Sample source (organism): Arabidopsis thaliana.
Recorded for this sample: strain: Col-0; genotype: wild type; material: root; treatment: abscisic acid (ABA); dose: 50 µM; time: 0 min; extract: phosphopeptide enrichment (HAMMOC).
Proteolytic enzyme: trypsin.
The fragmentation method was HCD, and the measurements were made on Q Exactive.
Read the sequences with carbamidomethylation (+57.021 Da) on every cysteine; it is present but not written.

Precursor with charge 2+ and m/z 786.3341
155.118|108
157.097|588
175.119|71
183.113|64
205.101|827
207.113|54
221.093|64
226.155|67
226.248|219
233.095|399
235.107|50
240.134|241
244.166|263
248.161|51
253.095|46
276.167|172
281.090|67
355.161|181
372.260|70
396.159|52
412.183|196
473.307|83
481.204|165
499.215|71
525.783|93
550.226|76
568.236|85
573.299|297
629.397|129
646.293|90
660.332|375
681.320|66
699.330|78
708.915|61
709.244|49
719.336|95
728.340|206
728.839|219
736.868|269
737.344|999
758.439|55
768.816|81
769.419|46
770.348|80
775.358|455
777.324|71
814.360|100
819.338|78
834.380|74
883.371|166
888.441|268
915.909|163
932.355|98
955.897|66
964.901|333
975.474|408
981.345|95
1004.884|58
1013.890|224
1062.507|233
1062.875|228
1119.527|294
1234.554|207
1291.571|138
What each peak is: 175.119 = y1, 276.167 = y2, 573.299 = y5, 660.332 = y6, 775.358 = y7, 888.441 = y8, 975.474 = y9, 1062.507 = y10, 1119.527 = y11, 1234.554 = y12, 1291.571 = y13, 646.293 = y13^2, 281.090 = b2, 183.113 = b2-H3PO4, 240.134 = b3-H3PO4, 355.161 = b4-H3PO4, 412.183 = b5-H3PO4, 499.215 = b6-H3PO4, 699.330 = b8-H3PO4, 814.360 = b9-H3PO4, 253.095 = a2, 737.344 = precursor-H3PO4^2, 777.324 = precursor-H2O^2
Putative peptide: S(ph)LGDGSSLDSPAETR (confidence 0.99)
PTMs: phosphorylation on S1
Chemical formula: C59H99N18O30P
Calculated mass: 1570.6512 Da
Mass error: +1.5 ppm
Explained intensity: 45%
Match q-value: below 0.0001
Measured neutral mass: 1570.654 Da
Stretches of unproven order: S1-L2, P11-E13